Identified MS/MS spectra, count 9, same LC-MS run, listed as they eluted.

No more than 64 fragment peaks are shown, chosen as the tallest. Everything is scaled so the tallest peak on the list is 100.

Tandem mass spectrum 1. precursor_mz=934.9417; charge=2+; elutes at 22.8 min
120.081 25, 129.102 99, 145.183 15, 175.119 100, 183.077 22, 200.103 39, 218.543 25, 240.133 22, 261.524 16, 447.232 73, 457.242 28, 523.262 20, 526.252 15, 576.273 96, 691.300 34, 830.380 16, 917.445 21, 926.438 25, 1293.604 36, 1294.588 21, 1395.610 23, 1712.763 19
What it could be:
- AQKESSEYVRDESGQR (90%)
PTMs: none | Share of listed intensity explained: 59%
Identified fragments: [(175.119, "y1+"), (183.077, "b2-NH3+"), (200.103, "b2+"), (447.232, "y4+"), (457.242, "b4+"), (576.273, "y5+"), (691.300, "y6+"), (830.380, "y7-NH3+"), (1293.604, "b11+"), (1395.610, "y12-NH3+")]

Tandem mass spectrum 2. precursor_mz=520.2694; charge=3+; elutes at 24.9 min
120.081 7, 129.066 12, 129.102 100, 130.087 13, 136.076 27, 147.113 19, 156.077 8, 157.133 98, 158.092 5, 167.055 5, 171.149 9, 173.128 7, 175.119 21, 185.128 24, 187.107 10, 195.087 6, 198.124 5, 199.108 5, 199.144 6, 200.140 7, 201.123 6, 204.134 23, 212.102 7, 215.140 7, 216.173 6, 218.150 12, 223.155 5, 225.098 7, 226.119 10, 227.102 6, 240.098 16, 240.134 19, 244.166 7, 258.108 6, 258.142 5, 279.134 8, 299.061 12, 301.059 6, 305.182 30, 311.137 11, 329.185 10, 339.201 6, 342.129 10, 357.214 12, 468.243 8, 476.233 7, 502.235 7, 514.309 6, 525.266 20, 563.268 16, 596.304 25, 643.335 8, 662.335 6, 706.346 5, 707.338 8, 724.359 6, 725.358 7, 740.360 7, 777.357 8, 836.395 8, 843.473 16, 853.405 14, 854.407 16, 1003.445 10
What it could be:
- AKEKVPEDVSEEAK (90%)
PTMs: none | Share of listed intensity explained: 26%
Identified fragments: [(129.102, "y1-H2O+"), (130.087, "y1-NH3+"), (147.113, "y1+"), (200.140, "b2+"), (201.123, "y2-NH3+"), (218.150, "y2+"), (329.185, "b3+"), (476.233, "y4+"), (502.235, "y9++"), (563.268, "y5+"), (662.335, "y6+"), (777.357, "y7+"), (1003.445, "y9+")]

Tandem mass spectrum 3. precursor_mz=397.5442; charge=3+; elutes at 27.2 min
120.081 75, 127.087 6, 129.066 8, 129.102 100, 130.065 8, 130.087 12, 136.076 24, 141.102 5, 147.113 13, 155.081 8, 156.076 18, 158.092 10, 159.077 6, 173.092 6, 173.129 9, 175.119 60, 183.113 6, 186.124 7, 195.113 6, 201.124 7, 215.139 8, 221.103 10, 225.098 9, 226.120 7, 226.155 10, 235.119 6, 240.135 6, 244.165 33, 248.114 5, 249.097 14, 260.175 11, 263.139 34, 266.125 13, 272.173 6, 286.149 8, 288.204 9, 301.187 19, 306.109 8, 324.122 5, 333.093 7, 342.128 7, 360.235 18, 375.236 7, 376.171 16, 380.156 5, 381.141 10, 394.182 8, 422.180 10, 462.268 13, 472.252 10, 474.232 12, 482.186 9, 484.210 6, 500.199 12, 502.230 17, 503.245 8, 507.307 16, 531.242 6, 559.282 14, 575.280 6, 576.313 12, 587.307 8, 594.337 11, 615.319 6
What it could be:
- ERESLNSSIR (99%)
PTMs: none | Share of listed intensity explained: 20%
Identified fragments: [(158.092, "y1-NH3+"), (175.119, "y1+"), (286.149, "b2+"), (288.204, "y2+"), (375.236, "y3+"), (462.268, "y4+"), (474.232, "a4+"), (484.210, "b4-H2O+"), (502.230, "b4+"), (559.282, "y5-NH3+"), (576.313, "y5+"), (615.319, "b5+")]

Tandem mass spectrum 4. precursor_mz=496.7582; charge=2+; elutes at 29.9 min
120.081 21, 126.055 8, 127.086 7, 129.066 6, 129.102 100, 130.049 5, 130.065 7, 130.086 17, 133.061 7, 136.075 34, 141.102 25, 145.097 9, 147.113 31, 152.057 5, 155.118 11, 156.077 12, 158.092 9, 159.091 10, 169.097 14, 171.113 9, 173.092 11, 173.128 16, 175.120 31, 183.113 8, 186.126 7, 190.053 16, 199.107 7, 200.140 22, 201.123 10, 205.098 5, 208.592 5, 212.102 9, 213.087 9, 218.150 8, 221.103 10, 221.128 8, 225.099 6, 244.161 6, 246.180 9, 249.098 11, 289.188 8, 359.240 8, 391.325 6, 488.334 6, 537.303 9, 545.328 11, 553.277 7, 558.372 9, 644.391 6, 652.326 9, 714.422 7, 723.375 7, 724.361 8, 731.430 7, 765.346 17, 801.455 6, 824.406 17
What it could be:
- APTADTFAAK (99%)
PTMs: none | Share of listed intensity explained: 39%
Identified fragments: [(120.081, "Imm-F"), (129.102, "y1-H2O+"), (130.086, "y1-NH3+"), (141.102, "a2+"), (147.113, "y1+"), (169.097, "b2+"), (200.140, "y2-H2O+"), (201.123, "y2-NH3+"), (218.150, "y2+"), (289.188, "y3+"), (537.303, "y5+"), (652.326, "y6+")]

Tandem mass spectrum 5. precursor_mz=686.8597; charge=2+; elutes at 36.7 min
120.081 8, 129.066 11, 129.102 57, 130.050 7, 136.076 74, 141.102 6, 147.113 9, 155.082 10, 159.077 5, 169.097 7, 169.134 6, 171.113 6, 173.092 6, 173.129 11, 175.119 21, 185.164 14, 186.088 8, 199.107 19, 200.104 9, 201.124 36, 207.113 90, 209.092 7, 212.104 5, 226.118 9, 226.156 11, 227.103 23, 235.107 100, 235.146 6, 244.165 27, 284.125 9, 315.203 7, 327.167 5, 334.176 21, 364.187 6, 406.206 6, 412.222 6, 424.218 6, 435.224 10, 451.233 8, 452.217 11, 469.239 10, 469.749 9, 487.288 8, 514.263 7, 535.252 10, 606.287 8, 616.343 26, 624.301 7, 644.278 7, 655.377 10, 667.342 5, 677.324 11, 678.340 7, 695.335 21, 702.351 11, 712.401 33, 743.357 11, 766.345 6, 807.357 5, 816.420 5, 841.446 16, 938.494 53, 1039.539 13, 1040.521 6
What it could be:
- AYVTPEGPATAAPK (99%)
PTMs: none | Share of listed intensity explained: 73%
Identified fragments: [(129.102, "y1-H2O+"), (136.076, "Imm-Y"), (141.102, "internal PA-CO"), (147.113, "y1+"), (155.082, "internal GP"), (169.097, "internal PA"), (171.113, "internal TP-CO"), (173.092, "internal AT"), (173.129, "internal VT-CO"), (199.107, "internal TP"), (201.124, "internal VT"), (207.113, "a2+"), (209.092, "internal PE-H2O"), (226.118, "internal GPA"), (226.156, "y2-H2O+"), (227.103, "internal PE"), (235.107, "b2+"), (244.165, "y2+"), (284.125, "internal PEG"), (315.203, "y3+"), (327.167, "internal GPAT"), (334.176, "b3+"), (364.187, "internal YVT"), (412.222, "y9-H2O++"), (435.224, "b4+"), (452.217, "internal PEGPA"), (469.749, "y10++"), (487.288, "y5+"), (514.263, "b5-H2O+"), (655.377, "y7+"), (678.340, "p-NH3++"), (712.401, "y8+"), (841.446, "y9+"), (938.494, "y10+"), (1039.539, "y11+")]

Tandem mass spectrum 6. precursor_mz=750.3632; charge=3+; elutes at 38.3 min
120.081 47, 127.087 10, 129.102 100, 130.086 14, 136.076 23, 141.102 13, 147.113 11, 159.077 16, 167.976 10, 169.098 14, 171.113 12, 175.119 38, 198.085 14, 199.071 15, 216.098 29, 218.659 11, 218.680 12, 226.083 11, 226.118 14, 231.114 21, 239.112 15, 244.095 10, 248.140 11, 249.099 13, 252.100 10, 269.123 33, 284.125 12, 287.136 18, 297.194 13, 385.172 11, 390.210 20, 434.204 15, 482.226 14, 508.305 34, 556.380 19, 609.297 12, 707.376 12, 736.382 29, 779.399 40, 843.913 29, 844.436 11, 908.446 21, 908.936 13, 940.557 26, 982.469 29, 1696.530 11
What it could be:
- ASQFEESGGPEDKVRIESQR (90%)
PTMs: none | Share of listed intensity explained: 33%
Identified fragments: [(120.081, "Imm-F"), (159.077, "b2+"), (175.119, "y1+"), (269.123, "b3-H2O+"), (284.125, "internal GPE"), (287.136, "b3+"), (390.210, "y3+"), (434.204, "b4+"), (508.305, "y8++"), (707.376, "y12++"), (779.399, "y14++"), (908.446, "y16++")]

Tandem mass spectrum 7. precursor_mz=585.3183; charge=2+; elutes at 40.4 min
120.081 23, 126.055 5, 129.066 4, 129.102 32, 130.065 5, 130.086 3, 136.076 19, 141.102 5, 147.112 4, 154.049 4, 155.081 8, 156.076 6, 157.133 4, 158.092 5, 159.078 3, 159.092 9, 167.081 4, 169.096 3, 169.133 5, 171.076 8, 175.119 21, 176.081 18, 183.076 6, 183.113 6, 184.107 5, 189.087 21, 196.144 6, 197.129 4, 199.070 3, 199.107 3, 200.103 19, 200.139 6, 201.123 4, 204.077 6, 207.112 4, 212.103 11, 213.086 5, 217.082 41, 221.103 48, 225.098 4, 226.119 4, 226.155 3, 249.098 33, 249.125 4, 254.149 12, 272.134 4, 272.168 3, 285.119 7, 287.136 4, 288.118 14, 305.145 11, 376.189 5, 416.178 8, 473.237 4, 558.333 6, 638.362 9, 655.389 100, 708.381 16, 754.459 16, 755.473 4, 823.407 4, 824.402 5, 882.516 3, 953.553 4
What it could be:
- SEAQVPGVLNR (99%)
PTMs: none | Share of listed intensity explained: 39%
Identified fragments: [(158.092, "y1-NH3+"), (175.119, "y1+"), (189.087, "a2+"), (199.070, "b2-H2O+"), (217.082, "b2+"), (254.149, "internal VPG"), (272.134, "y2-NH3+"), (288.118, "b3+"), (416.178, "b4+"), (558.333, "y5+"), (638.362, "y6-NH3+"), (655.389, "y6+"), (754.459, "y7+"), (882.516, "y8+"), (953.553, "y9+")]

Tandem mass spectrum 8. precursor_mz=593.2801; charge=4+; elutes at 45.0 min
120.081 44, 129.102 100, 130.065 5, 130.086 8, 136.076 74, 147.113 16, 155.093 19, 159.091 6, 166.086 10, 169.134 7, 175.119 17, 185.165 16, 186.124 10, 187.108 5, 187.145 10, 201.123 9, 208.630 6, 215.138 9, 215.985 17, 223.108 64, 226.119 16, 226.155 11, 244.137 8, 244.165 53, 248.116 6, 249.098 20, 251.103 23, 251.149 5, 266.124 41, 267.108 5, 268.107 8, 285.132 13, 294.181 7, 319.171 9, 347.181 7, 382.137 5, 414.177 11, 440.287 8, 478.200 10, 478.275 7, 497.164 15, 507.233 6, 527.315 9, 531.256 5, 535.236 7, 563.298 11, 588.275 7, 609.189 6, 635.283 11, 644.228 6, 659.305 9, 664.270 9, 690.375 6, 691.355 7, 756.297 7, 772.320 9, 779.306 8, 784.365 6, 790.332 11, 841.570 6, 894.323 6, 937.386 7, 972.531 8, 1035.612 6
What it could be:
- HQPDYDATIDHATSQYSPVPK (90%)
PTMs: none | Share of listed intensity explained: 42%
Identified fragments: [(129.102, "y1-H2O+"), (130.086, "y1-NH3+"), (136.076, "Imm-Y"), (147.113, "y1+"), (226.155, "y2-H2O+"), (244.165, "y2+"), (248.116, "b2-H2O+"), (249.098, "b2-NH3+"), (266.124, "b2+"), (294.181, "internal PVP"), (414.177, "b7++"), (440.287, "y4+"), (478.200, "b4+"), (527.315, "y5+"), (690.375, "y6+"), (756.297, "b6+")]

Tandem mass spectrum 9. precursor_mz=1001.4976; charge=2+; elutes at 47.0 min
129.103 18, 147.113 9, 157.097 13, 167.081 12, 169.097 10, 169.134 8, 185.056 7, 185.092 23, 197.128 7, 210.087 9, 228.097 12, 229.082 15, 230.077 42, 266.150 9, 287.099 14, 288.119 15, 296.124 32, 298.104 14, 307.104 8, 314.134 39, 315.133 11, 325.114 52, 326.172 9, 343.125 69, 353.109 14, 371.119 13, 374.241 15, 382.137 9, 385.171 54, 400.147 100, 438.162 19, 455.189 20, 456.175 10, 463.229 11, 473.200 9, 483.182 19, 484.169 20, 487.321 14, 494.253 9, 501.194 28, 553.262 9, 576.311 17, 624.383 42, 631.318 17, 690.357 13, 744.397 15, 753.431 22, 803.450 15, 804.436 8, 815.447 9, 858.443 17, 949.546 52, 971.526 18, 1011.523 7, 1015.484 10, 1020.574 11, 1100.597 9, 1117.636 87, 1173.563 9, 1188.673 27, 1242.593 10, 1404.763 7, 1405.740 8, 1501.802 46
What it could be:
- [+42.0106]-ADNGTPSEAPAPVEHLNIK (99%)
PTMs: acetylation on the N-terminus | Share of listed intensity explained: 79%
Identified fragments: [(129.103, "y1-H2O+"), (147.113, "y1+"), (157.097, "internal PS-CO"), (167.081, "internal PS-H2O"), (169.097, "internal AP"), (169.134, "internal PV-CO"), (185.092, "internal PS"), (197.128, "internal PV"), (229.082, "b2+"), (230.077, "internal DN"), (266.150, "internal PAP"), (287.099, "internal DNG"), (288.119, "internal SEA"), (296.124, "internal PSE-H2O"), (314.134, "internal PSE"), (315.133, "a3+"), (325.114, "b3-H2O+"), (326.172, "internal PVE"), (343.125, "b3+"), (374.241, "y3+"), (382.137, "b4-H2O+"), (385.171, "internal PSEA"), (400.147, "b4+"), (463.229, "internal PVEH"), (473.200, "a5+"), (483.182, "b5-H2O+"), (484.169, "b5-NH3+"), (487.321, "y4+"), (501.194, "b5+"), (553.262, "internal PSEAPA"), (576.311, "internal PVEHL"), (624.383, "y5+"), (631.318, "internal PAPVEH"), (690.357, "internal PVEHLN"), (753.431, "y6+"), (949.546, "y8+"), (1020.574, "y9+"), (1117.636, "y10+"), (1188.673, "y11+"), (1501.802, "y14+")]

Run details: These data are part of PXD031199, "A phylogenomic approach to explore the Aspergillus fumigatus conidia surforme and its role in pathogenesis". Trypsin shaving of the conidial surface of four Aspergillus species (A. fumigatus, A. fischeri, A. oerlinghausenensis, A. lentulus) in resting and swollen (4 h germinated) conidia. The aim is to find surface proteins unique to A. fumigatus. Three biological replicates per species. Sample conditions: material: conidial surface peptides (trypsin shaving); medium: potato dextrose agar. The protein sample was treated with trypsin for digestion. Spectra from Q Exactive HF.